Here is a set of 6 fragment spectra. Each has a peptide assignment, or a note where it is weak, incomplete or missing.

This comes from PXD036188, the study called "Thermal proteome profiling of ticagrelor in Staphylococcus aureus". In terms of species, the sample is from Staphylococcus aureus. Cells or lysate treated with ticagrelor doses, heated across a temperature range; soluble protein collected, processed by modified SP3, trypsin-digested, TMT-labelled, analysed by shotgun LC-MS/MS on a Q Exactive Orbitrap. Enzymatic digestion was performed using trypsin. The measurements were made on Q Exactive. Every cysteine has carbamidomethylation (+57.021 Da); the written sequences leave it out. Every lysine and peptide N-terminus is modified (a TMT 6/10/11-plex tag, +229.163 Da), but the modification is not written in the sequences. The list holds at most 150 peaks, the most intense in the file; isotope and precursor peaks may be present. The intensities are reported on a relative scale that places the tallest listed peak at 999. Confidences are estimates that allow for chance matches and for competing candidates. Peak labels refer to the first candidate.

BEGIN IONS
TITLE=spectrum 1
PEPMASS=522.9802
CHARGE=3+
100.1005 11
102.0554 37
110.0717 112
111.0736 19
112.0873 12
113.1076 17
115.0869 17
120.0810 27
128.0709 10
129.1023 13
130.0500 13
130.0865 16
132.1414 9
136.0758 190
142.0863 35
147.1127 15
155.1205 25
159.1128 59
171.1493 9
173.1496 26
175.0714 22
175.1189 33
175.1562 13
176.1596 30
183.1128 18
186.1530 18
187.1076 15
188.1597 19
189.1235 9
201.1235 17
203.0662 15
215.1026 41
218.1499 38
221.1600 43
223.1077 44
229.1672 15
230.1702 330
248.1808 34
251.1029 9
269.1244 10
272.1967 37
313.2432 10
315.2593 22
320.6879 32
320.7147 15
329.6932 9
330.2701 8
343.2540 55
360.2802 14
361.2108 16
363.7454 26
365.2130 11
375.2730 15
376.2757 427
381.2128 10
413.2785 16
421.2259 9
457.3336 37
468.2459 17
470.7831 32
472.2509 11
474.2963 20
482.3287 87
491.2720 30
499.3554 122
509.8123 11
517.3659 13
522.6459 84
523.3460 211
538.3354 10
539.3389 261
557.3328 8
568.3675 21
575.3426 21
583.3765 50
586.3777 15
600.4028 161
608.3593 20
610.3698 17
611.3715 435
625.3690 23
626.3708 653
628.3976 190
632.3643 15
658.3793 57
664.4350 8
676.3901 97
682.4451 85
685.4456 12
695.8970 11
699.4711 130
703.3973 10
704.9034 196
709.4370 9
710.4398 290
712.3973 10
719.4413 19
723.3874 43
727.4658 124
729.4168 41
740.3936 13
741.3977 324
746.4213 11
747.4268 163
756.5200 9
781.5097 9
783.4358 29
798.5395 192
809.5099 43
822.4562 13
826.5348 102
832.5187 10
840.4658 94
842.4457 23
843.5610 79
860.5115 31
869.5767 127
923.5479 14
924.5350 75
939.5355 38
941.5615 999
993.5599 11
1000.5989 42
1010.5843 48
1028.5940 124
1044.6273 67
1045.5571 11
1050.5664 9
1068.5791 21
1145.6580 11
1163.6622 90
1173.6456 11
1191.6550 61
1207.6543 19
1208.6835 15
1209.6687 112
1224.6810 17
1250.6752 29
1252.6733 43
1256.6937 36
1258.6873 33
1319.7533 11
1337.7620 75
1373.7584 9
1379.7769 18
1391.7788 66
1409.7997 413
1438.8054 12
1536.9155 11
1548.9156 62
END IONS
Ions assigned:
y1	376.2757
y2	539.3389
y3	626.3708
y4	741.3977
y5	840.4658
y6	939.5355
y7	1068.5791
y8	1224.6810
b1	343.2540
b2	499.3554
b3	628.3976
b4	727.4658
b5	826.5348
b6	941.5615
b7	1028.5940
b8	1191.6550
y3-H2O	608.3593
y4-H2O	723.3874
y5-H2O	822.4562
y7-H2O	1050.5664
y8-NH3	1207.6543
b2-NH3	482.3287
b3-NH3	611.3715
b4-NH3	710.4398
b5-NH3	809.5099
b6-H2O	923.5479
b6-NH3	924.5350
b7-H2O	1010.5843
b8-H2O	1173.6456
a1	315.2593
a3	600.4028
a4	699.4711
a5	798.5395
a7	1000.5989
a8	1163.6622
int. DS-CO	175.0714
int. VD-CO	187.1076
int. DS	203.0662
int. VD	215.1026
int. SY-CO	223.1077
int. SY	251.1029
imm(E)	102.0554
imm(R-NH3)	112.0873
imm(Y)	136.0758
cleaved tag	230.1702
What it could be:
  IREVVDSYK: likely, 75%

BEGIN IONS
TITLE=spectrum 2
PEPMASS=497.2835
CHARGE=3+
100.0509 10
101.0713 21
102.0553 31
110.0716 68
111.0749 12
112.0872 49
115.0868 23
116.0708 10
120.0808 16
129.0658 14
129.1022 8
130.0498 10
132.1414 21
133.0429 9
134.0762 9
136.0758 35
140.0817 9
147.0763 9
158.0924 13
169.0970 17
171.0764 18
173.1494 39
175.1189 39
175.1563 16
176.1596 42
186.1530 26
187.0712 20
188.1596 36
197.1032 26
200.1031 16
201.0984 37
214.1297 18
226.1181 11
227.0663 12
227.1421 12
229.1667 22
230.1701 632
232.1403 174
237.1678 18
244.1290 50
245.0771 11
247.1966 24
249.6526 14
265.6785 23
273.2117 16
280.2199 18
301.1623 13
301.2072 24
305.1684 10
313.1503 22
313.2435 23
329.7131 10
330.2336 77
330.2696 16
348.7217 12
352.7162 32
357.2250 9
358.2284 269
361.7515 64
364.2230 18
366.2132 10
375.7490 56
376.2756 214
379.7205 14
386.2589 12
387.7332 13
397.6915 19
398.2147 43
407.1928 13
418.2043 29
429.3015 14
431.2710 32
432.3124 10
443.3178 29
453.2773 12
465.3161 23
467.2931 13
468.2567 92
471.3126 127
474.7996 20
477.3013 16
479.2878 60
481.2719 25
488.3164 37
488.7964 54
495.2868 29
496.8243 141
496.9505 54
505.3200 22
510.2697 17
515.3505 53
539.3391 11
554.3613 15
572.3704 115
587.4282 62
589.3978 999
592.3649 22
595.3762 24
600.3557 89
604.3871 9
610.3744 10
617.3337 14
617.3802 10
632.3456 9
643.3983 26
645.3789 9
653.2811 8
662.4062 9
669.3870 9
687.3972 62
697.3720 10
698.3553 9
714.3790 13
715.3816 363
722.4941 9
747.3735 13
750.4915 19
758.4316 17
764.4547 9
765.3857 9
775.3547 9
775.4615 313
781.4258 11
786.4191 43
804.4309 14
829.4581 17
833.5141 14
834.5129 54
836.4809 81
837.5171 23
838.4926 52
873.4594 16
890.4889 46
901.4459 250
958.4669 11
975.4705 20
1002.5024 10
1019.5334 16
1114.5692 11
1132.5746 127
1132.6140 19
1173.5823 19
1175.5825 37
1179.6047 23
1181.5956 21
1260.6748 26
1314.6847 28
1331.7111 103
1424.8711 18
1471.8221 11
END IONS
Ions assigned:
y1	376.2756
y3	589.3978
y4++	352.7162
y5	775.4615
y6	890.4889
y7	1019.5334
y7++	510.2697
y8	1132.6140
b1	358.2284
b2	471.3126
b3	600.3557
b4	715.3816
b5	786.4191
b6	901.4459
b7	958.4669
b8	1114.5692
y2-NH3	515.3505
y4-NH3	687.3972
y5-NH3	758.4316
y5-NH3++	379.7205
y6-NH3	873.4594
y7-NH3	1002.5024
b4-H2O	697.3720
b4-NH3	698.3553
a1	330.2336
a2	443.3178
int. DA	187.0712
int. GR	214.1297
int. ED-H2O	227.0663
int. ED	245.0771
imm(Q)	101.0713
imm(E)	102.0553
imm(R-NH3)	112.0872
cleaved tag	230.1701
What it could be:
  QIEDAN[+0.9840]GRK: near certain, 99%
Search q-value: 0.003
Source protein: DEAD-box ATP-dependent RNA helicase CshA (cshA, Q99SH6)

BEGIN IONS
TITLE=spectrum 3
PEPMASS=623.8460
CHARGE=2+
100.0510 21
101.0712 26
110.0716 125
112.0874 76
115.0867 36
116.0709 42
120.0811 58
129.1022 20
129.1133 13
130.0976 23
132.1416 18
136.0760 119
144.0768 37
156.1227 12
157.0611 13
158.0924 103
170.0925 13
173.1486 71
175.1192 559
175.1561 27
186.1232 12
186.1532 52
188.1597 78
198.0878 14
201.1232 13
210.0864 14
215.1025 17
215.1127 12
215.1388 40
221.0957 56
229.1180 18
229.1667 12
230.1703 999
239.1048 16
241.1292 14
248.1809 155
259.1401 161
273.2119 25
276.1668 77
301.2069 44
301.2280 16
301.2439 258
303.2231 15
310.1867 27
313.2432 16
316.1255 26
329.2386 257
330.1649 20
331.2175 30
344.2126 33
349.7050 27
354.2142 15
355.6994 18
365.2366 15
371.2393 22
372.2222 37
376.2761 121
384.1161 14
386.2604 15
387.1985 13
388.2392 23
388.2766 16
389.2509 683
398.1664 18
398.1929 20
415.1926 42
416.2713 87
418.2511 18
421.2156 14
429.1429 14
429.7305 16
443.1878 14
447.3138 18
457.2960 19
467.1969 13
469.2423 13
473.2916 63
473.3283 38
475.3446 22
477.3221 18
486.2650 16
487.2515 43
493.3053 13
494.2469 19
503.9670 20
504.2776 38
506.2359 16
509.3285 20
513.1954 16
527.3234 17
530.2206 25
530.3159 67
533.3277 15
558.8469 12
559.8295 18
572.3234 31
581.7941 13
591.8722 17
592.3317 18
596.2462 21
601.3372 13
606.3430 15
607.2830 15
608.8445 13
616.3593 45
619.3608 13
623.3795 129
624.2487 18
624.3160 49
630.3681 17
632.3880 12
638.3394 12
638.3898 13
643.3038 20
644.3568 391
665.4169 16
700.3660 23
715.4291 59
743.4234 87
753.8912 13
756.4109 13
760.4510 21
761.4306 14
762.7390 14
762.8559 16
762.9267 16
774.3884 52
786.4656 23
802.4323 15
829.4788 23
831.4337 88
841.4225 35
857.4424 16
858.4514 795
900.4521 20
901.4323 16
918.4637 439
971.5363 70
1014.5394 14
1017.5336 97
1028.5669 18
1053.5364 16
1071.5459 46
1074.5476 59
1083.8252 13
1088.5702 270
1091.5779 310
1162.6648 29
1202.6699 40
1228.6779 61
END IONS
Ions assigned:
y1	175.1192
y2	276.1668
y3	389.2509
y4	504.2776
y8	831.4337
y9	918.4637
b1	329.2386
b2	416.2713
b3	473.2916
b4	530.3159
b5	644.3568
b6	743.4234
b7	858.4514
b8	971.5363
y1-NH3	158.0924
y2-NH3	259.1401
y3-H2O	371.2393
y3-NH3	372.2222
y4-H2O	486.2650
y4-NH3	487.2515
y6-NH3	700.3660
y9-H2O	900.4521
y9-NH3	901.4323
b7-NH3	841.4225
a1	301.2439
a2	388.2766
a5	616.3593
a6	715.4291
int. DL-CO	201.1232
int. VD	215.1025
int. LT	215.1388
int. DL	229.1180
int. SGGN	316.1255
int. DLT	330.1649
imm(R-NH3)	112.0874
imm(R)	129.1133
cleaved tag	230.1703
What it could be:
  VSGGNVDLTR: very likely, 90%
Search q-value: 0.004
Source protein: L-threonine dehydratase catabolic TdcB (tdcB, Q99U50)
Specificity: one end was not made by the enzyme

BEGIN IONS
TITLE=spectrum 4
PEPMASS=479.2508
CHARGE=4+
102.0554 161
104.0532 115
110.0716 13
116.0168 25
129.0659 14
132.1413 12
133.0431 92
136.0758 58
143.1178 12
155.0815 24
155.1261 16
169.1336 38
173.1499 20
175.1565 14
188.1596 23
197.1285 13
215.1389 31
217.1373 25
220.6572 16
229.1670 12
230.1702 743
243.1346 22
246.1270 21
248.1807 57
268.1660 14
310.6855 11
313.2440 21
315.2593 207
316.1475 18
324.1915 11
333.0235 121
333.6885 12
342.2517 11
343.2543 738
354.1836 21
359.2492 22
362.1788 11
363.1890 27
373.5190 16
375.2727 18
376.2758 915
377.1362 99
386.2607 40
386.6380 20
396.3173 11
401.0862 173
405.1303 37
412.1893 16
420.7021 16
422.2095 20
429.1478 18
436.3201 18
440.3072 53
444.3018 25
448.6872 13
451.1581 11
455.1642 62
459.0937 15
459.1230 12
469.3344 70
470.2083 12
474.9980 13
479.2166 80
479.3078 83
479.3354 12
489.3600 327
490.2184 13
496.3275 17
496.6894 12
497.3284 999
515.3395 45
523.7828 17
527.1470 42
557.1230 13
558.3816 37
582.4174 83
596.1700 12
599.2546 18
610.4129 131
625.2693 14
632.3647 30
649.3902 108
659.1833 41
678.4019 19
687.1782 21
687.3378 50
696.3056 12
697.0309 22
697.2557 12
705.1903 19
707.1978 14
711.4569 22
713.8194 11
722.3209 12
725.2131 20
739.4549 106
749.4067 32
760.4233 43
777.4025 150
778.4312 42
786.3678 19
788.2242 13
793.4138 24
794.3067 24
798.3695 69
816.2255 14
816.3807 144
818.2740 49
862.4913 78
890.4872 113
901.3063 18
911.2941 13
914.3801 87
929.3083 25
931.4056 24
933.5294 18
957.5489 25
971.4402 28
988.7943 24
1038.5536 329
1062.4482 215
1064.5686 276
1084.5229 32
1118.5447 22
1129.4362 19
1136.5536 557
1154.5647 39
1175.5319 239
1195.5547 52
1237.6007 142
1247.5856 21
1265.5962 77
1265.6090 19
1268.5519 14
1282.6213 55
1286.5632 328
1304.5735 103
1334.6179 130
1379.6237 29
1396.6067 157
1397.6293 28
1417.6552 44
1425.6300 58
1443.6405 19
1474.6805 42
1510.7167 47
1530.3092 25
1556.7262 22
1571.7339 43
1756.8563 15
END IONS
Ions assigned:
y1	376.2758
y2	489.3600
y3	649.3902
y4	778.4312
y5	931.4056
y6	1062.4482
y7	1175.5319
y8	1304.5735
y9	1417.6552
y10	1474.6805
y11	1571.7339
y11++	786.3678
b1	343.2543
b2	440.3072
b3	497.3284
b4	610.4129
b5	739.4549
b8	1136.5536
b9	1265.5962
b10	1425.6300
y1-NH3	359.2492
y3-NH3	632.3647
y4-H2O	760.4233
y5-NH3	914.3801
y8-H2O	1286.5632
b8-H2O	1118.5447
b9-H2O	1247.5856
a1	315.2593
a3	469.3344
a4	582.4174
a5	711.4569
a9	1237.6007
a10	1397.6293
precursor-NH3++++	474.9980
int. PG	155.0815
int. IE-CO	215.1389
int. IE	243.1346
int. PGI	268.1660
int. ELMD[+37.9469]	527.1470
imm(E)	102.0554
imm(M)	104.0532
imm(C(cam))	133.0431
cleaved tag	230.1702
What it could be:
  IPGIELMDECLK plus a calcium ion in place of two protons (+37.947 Da), site not determined: very likely, 90%

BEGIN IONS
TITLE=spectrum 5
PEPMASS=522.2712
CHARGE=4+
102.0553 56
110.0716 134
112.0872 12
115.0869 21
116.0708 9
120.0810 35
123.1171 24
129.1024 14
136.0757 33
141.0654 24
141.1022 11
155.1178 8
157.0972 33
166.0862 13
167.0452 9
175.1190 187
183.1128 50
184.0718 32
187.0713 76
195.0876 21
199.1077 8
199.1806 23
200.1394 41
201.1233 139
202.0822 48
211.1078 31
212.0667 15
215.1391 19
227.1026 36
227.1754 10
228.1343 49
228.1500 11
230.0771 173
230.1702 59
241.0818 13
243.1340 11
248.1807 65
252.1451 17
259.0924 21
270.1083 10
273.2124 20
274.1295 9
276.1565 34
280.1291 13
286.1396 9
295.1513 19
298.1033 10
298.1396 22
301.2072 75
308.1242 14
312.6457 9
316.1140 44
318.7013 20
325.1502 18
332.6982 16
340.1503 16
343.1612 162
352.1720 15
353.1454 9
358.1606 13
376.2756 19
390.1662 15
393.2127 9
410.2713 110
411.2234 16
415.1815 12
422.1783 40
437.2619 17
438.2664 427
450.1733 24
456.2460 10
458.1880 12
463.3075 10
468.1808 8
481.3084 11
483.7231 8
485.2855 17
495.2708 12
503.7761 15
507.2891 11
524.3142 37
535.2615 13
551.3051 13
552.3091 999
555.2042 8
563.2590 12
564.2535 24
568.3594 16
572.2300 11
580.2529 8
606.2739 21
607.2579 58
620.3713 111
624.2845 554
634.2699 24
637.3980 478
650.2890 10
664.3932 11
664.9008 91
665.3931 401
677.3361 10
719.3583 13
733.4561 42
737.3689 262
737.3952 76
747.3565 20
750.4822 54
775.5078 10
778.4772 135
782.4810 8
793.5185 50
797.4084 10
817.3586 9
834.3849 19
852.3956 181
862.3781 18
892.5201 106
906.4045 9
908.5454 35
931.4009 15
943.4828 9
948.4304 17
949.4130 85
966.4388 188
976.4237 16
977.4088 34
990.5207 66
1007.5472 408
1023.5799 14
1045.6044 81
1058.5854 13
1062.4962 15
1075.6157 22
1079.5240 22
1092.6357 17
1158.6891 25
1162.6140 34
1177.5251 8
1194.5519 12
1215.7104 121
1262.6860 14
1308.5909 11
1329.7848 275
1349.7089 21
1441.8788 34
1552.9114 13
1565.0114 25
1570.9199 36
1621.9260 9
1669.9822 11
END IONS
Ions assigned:
y1	175.1190
y6	624.2845
y6++	312.6457
y7	737.3689
y8	852.3956
y9	966.4388
y9++	483.7231
y10	1079.5240
y11	1194.5519
y12	1308.5909
b1	301.2072
b2	438.2664
b3	552.3091
b4	665.3931
b5	778.4772
b6	892.5201
b7	1007.5472
b10	1349.7089
y2-NH3	295.1513
y3-NH3	352.1720
y6-H2O	606.2739
y6-NH3	607.2579
y7-H2O	719.3583
y8-H2O	834.3849
y9-H2O	948.4304
y9-NH3	949.4130
y10-NH3	1062.4962
y11-NH3	1177.5251
b7-NH3	990.5207
b7-H2O++	495.2708
a1	273.2124
a2	410.2713
a3	524.3142
a4	637.3980
a5	750.4822
int. ID[-18.0106]-CO	183.1128
int. GH	195.0876
int. II-CO	199.1806
int. NI-CO	200.1394
int. ND-CO	202.0822
int. ID[-18.0106]	211.1078
int. II	227.1754
int. NI	228.1343
int. ND	230.0771
int. IND	343.1612
int. IIND	456.2460
int. DIND	458.1880
imm(H)	110.0716
imm(R-NH3)	112.0872
cleaved tag	230.1702
What it could be:
  AHNIINDINDID[-18.0106]GTGHR: likely, 80%
  AHNIINDINDIDGT[-18.0106]GHR: long shot, 5%
Source protein: Acetate kinase (ackA, Q99TF2)

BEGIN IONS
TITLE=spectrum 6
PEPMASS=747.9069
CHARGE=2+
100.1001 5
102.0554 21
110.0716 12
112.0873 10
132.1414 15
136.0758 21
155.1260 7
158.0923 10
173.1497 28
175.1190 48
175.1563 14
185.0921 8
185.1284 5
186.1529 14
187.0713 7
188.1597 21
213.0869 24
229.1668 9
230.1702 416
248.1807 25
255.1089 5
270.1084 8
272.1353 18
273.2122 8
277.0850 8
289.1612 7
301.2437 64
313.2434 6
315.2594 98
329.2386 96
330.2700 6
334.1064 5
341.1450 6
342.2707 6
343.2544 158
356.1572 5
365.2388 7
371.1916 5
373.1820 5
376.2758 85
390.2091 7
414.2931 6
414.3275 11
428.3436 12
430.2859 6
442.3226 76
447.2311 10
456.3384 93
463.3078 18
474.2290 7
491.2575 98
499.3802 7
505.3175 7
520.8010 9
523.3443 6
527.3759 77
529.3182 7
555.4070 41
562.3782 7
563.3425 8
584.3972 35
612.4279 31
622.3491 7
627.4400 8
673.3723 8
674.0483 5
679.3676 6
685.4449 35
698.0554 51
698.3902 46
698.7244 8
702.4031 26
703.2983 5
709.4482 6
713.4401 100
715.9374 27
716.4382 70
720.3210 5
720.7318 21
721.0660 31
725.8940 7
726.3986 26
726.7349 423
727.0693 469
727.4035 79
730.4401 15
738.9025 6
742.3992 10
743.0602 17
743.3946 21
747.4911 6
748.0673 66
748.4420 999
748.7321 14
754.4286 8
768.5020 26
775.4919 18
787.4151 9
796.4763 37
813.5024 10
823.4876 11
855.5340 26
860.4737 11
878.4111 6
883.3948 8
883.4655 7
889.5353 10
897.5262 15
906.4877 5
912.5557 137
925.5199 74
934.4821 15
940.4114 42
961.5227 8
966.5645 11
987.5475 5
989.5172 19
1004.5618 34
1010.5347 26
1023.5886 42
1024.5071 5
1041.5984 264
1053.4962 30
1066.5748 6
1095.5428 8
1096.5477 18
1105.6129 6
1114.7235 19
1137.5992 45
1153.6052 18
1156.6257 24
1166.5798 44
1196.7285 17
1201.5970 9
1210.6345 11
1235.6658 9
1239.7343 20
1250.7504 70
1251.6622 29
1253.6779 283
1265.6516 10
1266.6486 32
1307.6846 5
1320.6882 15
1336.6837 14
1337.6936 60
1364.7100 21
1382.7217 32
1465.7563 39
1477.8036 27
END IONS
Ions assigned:
y1	175.1190
y2	289.1612
y3	390.2091
y4	491.2575
y6	720.3210
y7	883.3948
y8	940.4114
y9	1053.4962
y10	1166.5798
b1	329.2386
b2	442.3226
b3	555.4070
b4	612.4279
b5	775.4919
b6	889.5353
b7	1004.5618
b8	1105.6129
b10	1320.6882
y1-NH3	158.0923
y2-NH3	272.1353
y3-NH3	373.1820
y4-NH3	474.2290
y6-NH3	703.2983
a1	301.2437
a2	414.3275
precursor-H2O++	738.9025
imm(R-NH3)	112.0873
imm(Y)	136.0758
cleaved tag	230.1702
What it could be:
  VLLGYNDTTNR: very likely, 85%
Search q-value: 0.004
Specificity: one end was not made by the enzyme